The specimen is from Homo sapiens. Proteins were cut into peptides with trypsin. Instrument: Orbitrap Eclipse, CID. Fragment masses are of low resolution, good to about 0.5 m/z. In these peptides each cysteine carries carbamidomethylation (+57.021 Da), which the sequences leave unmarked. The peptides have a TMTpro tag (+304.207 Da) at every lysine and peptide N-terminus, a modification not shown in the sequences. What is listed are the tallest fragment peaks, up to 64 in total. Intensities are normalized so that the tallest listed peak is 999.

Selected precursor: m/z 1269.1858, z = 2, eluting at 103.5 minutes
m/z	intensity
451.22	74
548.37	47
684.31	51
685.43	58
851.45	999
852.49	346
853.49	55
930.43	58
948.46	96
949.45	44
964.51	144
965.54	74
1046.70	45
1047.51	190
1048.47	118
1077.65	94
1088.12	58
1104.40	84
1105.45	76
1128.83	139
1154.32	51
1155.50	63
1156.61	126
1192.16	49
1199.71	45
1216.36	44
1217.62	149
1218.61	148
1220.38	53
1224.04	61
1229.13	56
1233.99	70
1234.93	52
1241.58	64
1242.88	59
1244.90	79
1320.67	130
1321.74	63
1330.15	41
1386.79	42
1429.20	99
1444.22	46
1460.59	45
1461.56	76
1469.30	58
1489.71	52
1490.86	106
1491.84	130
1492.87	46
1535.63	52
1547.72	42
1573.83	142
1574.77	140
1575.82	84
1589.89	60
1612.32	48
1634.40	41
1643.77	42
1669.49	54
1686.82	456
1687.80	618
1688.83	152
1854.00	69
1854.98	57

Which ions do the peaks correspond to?
- y1 +K, 451.22
- y5, 851.45
- y6 +I, 964.51
- y7 +L, 1077.65
- y9 +GW, 1320.67
- y11 +GI, 1490.86
- y12 +V, 1589.89
- y14 +TY, 1854.00
- b3 +TYD, 684.31
- b5 +TY, 948.46
- b6 +V, 1047.51
- b7 +G, 1104.40
- b8 +I, 1217.62
- b10 +GW, 1460.59
- b11 +L, 1573.83
- b12 +I, 1686.82
- y2-18, 548.37
- b5-18, 930.43
- b8-18, 1199.71
- y5+i, 852.49
- b5+i, 949.45
- y6+i, 965.54
- b6+i, 1048.47
- y9+i, 1321.74
- b11+i, 1574.77
- y14+i, 1854.98

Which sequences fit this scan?
- TYDTYVGIGWLIPGMDK, probability 0.99

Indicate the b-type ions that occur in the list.
b3, b5, b6, b7, b8, b10, b11 and b12.

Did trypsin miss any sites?
Missed cleavages: none.

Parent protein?
Peptidyl-prolyl cis-trans isomerase FKBP9 (FKBP9, O95302), residues 192 to 208.